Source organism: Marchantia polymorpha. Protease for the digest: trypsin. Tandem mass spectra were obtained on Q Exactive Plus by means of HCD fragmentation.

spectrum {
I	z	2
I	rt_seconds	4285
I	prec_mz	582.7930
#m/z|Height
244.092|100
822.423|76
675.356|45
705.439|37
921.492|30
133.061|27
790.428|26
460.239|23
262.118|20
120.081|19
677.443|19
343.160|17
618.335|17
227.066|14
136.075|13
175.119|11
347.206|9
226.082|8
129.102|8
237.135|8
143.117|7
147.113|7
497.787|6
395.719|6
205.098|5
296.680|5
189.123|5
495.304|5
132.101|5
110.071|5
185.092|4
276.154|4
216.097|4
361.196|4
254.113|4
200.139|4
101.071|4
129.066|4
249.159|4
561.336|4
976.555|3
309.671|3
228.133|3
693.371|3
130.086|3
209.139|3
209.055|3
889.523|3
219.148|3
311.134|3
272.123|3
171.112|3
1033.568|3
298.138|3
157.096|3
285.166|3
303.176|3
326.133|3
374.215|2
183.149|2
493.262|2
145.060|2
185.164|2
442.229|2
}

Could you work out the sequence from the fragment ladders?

The 2+ precursor ion, m/z 582.7930, has neutral mass 1163.571 Da.

y series (read from the C-terminus; start 19.018, water plus a proton):
y1 175.119: +156.101 = R
y2 303.176: +128.057 = Q
y3 374.215: +71.039 = A
y5 618.335: +244.120 = a mass that would fit F + P, or L/I + M
y6 675.356: +57.021 = G
y7 822.423: +147.067 = F
y8 921.492: +99.069 = V
Intact peptide (MH+) less the final y ion: 243.09 = a mass that would fit D + Q, or E + N, or G + W

The b ions, taken from the N-terminus, build up from a proton (1.007):
b2 244.092: +243.085 = a mass that would fit D + Q, or E + N, or G + W
b3 343.160: +99.068 = V

What the steps support is [243.085 Da]VFG[244.120 Da]AQR; they leave the rest open.

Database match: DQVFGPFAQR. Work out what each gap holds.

DQ accounts for the 243.085 gap (calc. 243.086).
PF accounts for the 244.120 gap (calc. 244.121).
The peptide's calculated mass is 1163.572 Da.

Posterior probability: 0.99
Labelled peaks: 175.119 -> y1 | 303.176 -> y2 | 374.215 -> y3 | 618.335 -> y5 | 309.671 -> y5^2 | 675.356 -> y6 | 822.423 -> y7 | 921.492 -> y8 | 244.092 -> b2 | 343.160 -> b3 | 285.166 -> y2-H2O | 226.082 -> b2-H2O | 227.066 -> b2-NH3 | 326.133 -> b3-NH3 | 216.097 -> a2 | 200.139 -> QV-CO internal | 205.098 -> FG internal | 228.133 -> QV internal | 101.071 -> Imm-Q | 120.081 -> Imm-F